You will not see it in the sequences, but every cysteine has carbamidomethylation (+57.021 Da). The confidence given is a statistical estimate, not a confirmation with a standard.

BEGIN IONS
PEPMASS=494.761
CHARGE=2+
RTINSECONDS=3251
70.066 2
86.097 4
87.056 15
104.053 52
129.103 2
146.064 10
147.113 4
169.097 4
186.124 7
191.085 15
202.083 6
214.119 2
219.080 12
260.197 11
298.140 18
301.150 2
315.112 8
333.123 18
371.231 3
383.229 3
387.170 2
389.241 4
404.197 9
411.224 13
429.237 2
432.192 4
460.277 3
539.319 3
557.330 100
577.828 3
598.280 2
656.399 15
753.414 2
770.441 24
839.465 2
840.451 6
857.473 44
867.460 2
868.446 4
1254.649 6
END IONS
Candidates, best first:
#1 MSNVPAELK - confident, 99%
Formula: C42H73N11O14S
Measured neutral mass: 987.507 Da
Annotation:
m/z 557.330: y5
m/z 104.053: imm(M)
m/z 857.473: y8
m/z 770.441: y7
m/z 333.123: b3
m/z 298.140: internal PAE
m/z 87.056: imm(N)
m/z 191.085: a2
m/z 656.399: y6
m/z 411.224: internal PAEL
m/z 219.080: b2
m/z 260.197: y2
m/z 404.197: a4
m/z 315.112: b3-H2O
m/z 186.124: internal NV-CO
m/z 202.083: internal SN
m/z 840.451: y8-NH3
m/z 169.097: internal PA
m/z 389.241: y3
m/z 86.097: imm(L/I)
m/z 147.113: y1
m/z 432.192: b4
m/z 460.277: y4
m/z 539.319: y5-H2O
m/z 371.231: y3-H2O
m/z 301.150: internal SNV
m/z 70.066: imm(P)
m/z 753.414: y7-NH3
m/z 839.465: y8-H2O
m/z 429.237: y8(2+)
m/z 129.103: y1-H2O
m/z 214.119: internal NV

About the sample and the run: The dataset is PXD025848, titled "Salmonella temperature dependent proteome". The analysed material came from Salmonella enterica subsp. enterica serovar Typhimurium str. 14028S. Experimental condition: strain: 14028s (NCTC 12023); genotype: wild type; material: whole cell lysate; treatment: growth temperature 20 °C; medium: LB medium. Proteolysis: trypsin. Tandem mass spectra were obtained on Q Exactive.